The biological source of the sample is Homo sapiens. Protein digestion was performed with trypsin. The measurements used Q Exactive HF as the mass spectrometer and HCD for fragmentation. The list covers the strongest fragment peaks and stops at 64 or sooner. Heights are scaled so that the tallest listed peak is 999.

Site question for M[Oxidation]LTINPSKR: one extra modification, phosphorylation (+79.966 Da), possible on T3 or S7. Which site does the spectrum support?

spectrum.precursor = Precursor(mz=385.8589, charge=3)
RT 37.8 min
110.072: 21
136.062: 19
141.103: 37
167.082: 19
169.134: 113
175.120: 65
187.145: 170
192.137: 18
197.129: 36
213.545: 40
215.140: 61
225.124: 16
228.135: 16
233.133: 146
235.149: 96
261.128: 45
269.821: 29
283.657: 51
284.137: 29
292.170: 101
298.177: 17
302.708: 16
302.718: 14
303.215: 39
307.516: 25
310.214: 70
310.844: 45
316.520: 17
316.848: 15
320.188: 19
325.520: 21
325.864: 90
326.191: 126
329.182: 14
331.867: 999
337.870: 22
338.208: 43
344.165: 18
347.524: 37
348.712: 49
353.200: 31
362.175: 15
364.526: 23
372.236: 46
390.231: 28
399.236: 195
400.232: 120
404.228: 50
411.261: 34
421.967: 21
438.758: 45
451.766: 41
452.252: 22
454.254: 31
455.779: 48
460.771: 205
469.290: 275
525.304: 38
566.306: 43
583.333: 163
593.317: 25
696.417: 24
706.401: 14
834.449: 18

Localized to S7: M[Oxidation]LTINPS[Phospho]KR. Putting the modification on S7 matches y4²⁺ at 284.137 and b3 at 362.175; putting it on T3 does not.

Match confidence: 99%
Assigned peaks: y1 (175.120), y2 (303.215), y4²⁺ (284.137), b2 (261.128), b3 (362.175), y3-H3PO4 (372.236), y4-H3PO4 (469.290), y4-H3PO4²⁺ (235.149), y5-H3PO4 (583.333), y5-H3PO4²⁺ (292.170), y6-H3PO4 (696.417), y6-H3PO4²⁺ (348.712), y7-H3PO4²⁺ (399.236), y8-H3PO4²⁺ (455.779), b2-CH4SO (197.129), b3-CH4SO (298.177), b3-H2O (344.165), b4-CH4SO (411.261), b5-CH4SO (525.304), a2 (233.133), precursor-H3PO4³⁺ (353.200), precursor-CH4SO³⁺ (364.526), int TIN (329.182)